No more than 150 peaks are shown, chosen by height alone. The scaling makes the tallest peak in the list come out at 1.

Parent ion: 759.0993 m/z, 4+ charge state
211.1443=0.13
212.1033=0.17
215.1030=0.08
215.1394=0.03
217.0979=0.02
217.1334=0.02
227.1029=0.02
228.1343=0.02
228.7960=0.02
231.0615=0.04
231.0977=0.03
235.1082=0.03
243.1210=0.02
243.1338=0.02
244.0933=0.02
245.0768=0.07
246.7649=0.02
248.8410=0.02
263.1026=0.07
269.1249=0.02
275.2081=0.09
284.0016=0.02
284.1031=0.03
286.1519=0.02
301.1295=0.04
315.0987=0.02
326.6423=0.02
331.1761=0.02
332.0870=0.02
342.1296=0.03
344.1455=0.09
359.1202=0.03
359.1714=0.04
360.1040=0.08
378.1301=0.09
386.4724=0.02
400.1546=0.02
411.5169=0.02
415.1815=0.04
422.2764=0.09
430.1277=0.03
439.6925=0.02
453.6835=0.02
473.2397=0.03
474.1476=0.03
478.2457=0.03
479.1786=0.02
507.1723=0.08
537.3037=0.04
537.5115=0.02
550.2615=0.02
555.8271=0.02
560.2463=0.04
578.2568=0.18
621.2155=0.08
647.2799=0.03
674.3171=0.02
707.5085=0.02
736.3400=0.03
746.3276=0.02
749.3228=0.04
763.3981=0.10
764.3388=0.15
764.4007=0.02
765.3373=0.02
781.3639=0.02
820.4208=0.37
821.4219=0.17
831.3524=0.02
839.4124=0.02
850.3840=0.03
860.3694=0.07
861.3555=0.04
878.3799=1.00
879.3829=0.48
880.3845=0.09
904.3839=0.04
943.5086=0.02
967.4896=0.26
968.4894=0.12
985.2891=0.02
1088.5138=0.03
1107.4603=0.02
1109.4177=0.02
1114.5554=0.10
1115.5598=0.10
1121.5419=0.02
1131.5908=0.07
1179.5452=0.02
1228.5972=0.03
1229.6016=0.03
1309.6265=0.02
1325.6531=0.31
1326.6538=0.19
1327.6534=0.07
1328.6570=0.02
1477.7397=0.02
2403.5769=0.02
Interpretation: EREYWNPLFDDENPNFFGPEDFKK [confident]
Mods: none | Monoisotopic mass: 3032.3617 Da | Precursor error: +2.1 ppm | Matched intensity: 81% | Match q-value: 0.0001 | Residues the ladder does not order: E1-R2, E3-Y4, P7-L8, F9-N13, P19-E20
Identified fragments: int PL 211.1443; int NP 212.1033; int PE 227.1029; int DD 231.0615; int FD-CO 235.1082; int EN 244.0933; int DE 245.0768; int FD 263.1026; b2-NH3+ 269.1249; y2+ 275.2081; b2+ 286.1519; int WN 301.1295; int PED 342.1296; int DEN 359.1202; int PNF 359.1714; int DDE 360.1040; int FDD 378.1301; y3+ 422.2764; b6++ 439.6925; int PLFD 473.2397; int DDEN 474.1476; int FDDE 507.1723; y4+ 537.3037; a4+ 550.2615; b4-H2O+ 560.2463; b4+ 578.2568; a5+ 736.3400; b5-H2O+ 746.3276; y6+ 763.3981; b5+ 764.3388; y6+ 13C 764.4007; b5+ 13C 765.3373; y7+ 820.4208; y7+ 13C 821.4219; a6+ 850.3840; b6-H2O+ 860.3694; b6-NH3+ 861.3555; b6+ 878.3799; b6+ 13C 879.3829; b6+ 13C2 880.3845; y8+ 967.4896; y8+ 13C 968.4894; b8+ 1088.5138; y9+ 1114.5554; y9+ 13C 1115.5598; y10+ 1228.5972; y10+ 13C 1229.6016; y11+ 1325.6531; y11+ 13C 1326.6538; y11+ 13C2 1327.6534; y11+ 13C3 1328.6570

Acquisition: Peptides were produced with trypsin as the protease. Note that the instrument was Q Exactive.